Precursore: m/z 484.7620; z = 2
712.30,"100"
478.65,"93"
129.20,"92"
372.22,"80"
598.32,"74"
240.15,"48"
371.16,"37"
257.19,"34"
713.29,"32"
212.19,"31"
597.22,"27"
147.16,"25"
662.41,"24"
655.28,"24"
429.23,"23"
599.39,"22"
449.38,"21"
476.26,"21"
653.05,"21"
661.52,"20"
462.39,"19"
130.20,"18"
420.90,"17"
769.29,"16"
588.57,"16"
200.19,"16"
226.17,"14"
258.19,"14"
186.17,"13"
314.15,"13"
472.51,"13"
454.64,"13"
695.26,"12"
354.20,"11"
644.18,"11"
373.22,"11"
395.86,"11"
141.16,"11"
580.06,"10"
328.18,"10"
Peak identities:
- y1 +K, 147.16
- y3 +PQ, 372.22
- y5 +PE, 598.32
- y6 +N, 712.30
- y7++ +K(cam), 449.38
- b2 +AK(cam), 257.19
- b3 +N, 371.16
- b5 +PE, 597.22
- b2-NH3, 240.15
- b3-NH3 or y3-H2O, 354.20
- y3 isotope, 373.22
- y5 isotope, 599.39
- y6 isotope, 713.29
Best hit: AK(cam)NPEPQK, probability 0.40 or (cam)-AKNPEPQK, probability 0.30 or something unlisted, probability 0.30
Precursor neutral mass: 967.509 Da

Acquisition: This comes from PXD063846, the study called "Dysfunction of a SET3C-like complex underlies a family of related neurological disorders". Sample from Mus musculus. Sample details: material: cells; treatment: bait: wild-type EGFP-ANKRD11. Proteolysis: trypsin. Tandem mass spectra were obtained by HCD. Expect fragment mass errors of up to 0.5 m/z.